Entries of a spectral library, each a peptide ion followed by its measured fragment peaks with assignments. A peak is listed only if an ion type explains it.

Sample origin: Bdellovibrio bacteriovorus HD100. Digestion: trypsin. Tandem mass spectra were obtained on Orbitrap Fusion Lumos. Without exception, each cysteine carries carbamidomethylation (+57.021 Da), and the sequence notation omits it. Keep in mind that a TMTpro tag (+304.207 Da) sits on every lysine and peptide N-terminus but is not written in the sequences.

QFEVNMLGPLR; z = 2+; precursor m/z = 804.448
268.164 10 int. LGP
305.213 25 cleaved tag
368.227 37 y3-NH3
385.255 16 y3
405.276 25 a1
425.249 51 y4-NH3
433.272 81 b1
442.275 39 y4
538.332 9 y5-NH3
552.343 10 a2
555.358 25 y5
580.340 21 b2
681.386 10 a3
686.399 14 y6
709.381 58 b3
780.454 7 a4
795.443 15 prec-H2O 2+
795.933 39 prec-NH3 2+
800.444 20 y7
808.450 31 b4
899.510 83 y8
922.492 62 b5
1025.538 10 a6
1028.553 36 y9
1053.531 51 b6
1166.615 31 b7
1175.620 100 y10
1223.638 29 b8
Posterior probability: 99%

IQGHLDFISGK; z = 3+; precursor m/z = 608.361
305.214 12 cleaved tag
370.722 38 b4 2+
390.304 10 a1
418.298 31 b1
427.263 8 b5 2+
451.319 23 y1
484.778 100 b6 2+
508.339 20 y2
546.357 19 b2
558.312 10 b7 2+
595.373 50 y3
603.377 29 b3
708.456 11 y4
740.439 8 b4
855.529 6 y5
970.555 9 y6
Posterior probability: 99%

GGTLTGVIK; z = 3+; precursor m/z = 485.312
258.144 3 int. TGV
282.706 4 y2 2+
305.214 4 cleaved tag
362.237 3 b1
419.256 8 b2
451.319 100 y1
492.310 7 a3
502.293 11 b3-H2O
520.304 72 b3
564.403 81 y2
605.390 8 a4
615.378 3 b4-H2O
633.387 28 b4
663.472 6 y3
706.442 3 a5
716.427 3 b5-H2O
720.491 10 y4
734.435 14 b5
773.446 13 b6-H2O
791.456 64 b6
821.537 1 y5
862.530 5 a7
890.525 12 b7
Posterior probability: 99%

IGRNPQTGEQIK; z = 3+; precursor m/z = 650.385
226.118 9 int. PQ
305.214 21 cleaved tag
316.214 23 b3 2+
364.723 9 b4-NH3 2+
373.236 27 b4 2+
390.304 12 a1
413.248 15 b5-NH3 2+
418.298 38 b1
451.320 100 y1
485.791 20 b6 2+
536.315 12 b7 2+
564.404 42 y2
564.824 8 b8 2+
629.347 54 b9 2+
644.712 24 prec-NH3 3+
692.462 26 y3
693.376 94 b10 2+
717.471 10 a4
728.438 50 b4-NH3
745.467 24 b4
749.919 39 b11 2+
766.426 21 y11 2+
953.550 8 b6-NH3
970.580 13 b6
979.575 20 y6
1128.643 7 b8
1204.685 29 y8
1229.691 10 a9
1257.681 32 b9
1357.745 11 a10
1385.746 29 b10
1470.830 30 a11
1498.827 23 b11
Posterior probability: 99%

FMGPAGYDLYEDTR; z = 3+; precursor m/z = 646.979
136.075 22 Y immonium
175.118 5 y1
193.097 8 int. GY-CO
221.091 4 int. GY
226.118 3 int. GPA
259.139 2 y2-NH3
276.166 42 y2
279.097 4 int. YD
305.213 3 cleaved tag
336.118 7 int. GYD
374.166 2 y3-NH3
391.193 6 y3
408.139 2 int. YED
424.287 5 a1
452.282 25 b1
503.207 1 y4-NH3
504.208 2 int. PAGYD
520.235 11 y4
555.327 3 a2
583.322 18 b2
640.344 100 b3
666.274 2 y5-NH3
683.297 30 y5
780.438 7 a5
796.381 24 y6
808.433 12 b5
865.454 21 b6
893.394 1 y7-H2O
911.407 26 y7
1074.468 7 y8
1113.477 1 y9-H2O
1131.492 18 y9
1143.541 7 b8
1202.529 8 y10
Posterior probability: 99%

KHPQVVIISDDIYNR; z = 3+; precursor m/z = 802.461
226.118 24 int. PQ
289.161 12 y2
305.214 21 cleaved tag
325.186 27 int. PQV
369.263 27 b1 2+
424.257 19 int. PQVV
437.791 100 b2 2+
550.346 54 b4 2+
565.308 83 y4
599.879 59 b5 2+
649.413 47 b6 2+
680.339 66 y5
705.958 36 b7 2+
737.518 32 b1
762.503 24 b8 2+
796.782 27 prec-NH3 3+
846.583 19 a2
874.579 44 b2
882.392 45 y7
921.045 34 b11 2+
921.545 49 b11 2+ M+1
995.479 37 y8
1108.562 43 y9
1207.633 49 y10
1306.697 35 y11
1434.771 13 y12
1531.812 88 y13
1668.875 25 y14
Posterior probability: 99%